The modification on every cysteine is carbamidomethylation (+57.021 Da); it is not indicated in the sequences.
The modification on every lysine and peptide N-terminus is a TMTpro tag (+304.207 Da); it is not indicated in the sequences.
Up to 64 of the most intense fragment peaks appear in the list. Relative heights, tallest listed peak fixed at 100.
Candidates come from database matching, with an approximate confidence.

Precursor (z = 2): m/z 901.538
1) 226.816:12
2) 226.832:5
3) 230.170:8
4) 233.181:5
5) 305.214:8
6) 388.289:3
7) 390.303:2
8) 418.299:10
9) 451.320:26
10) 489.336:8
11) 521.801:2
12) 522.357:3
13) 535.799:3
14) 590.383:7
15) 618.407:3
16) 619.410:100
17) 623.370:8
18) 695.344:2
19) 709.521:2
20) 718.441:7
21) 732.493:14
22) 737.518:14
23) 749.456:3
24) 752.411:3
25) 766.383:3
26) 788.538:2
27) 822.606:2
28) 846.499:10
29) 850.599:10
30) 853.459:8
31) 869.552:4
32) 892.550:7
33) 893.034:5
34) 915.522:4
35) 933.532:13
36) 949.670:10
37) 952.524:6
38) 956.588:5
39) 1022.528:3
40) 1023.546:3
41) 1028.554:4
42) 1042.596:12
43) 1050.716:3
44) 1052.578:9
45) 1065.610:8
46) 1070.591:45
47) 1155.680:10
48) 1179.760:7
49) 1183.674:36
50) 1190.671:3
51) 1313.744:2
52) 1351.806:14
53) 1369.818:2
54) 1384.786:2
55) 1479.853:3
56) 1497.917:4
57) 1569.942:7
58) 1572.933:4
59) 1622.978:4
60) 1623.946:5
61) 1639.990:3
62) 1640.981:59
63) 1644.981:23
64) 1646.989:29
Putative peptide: LATQQSHIPAK, high, 99%
Formula: C68[13C]14H138N18[15N]4O22
Theoretical neutral mass: 1801.0707 Da
Intensity explained: 53%
Backbone bonds with an ion: 10 of 10
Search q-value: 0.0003
Measured neutral mass: 1801.061 Da
Peak identities:
- whole tag, 305.214
- a1+, 390.303
- b1+, 418.299
- y1+, 451.320
- b2+, 489.336
- y2+, 522.357
- b7++, 535.799
- b3+, 590.383
- y3+, 619.410
- b4+, 718.441
- y4+, 732.493
- b5+, 846.499
- y5+, 869.552
- prec-NH3++, 893.034
- b6-H2O+, 915.522
- b6+, 933.532
- y6+, 956.588
- a7+, 1042.596
- b7-H2O+, 1052.578
- b7+, 1070.591
- a8+, 1155.680
- b8+, 1183.674
- y9+, 1313.744
- y10+, 1384.786

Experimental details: Proteolysis was carried out with trypsin. Tandem mass spectra were obtained on Orbitrap Fusion Lumos.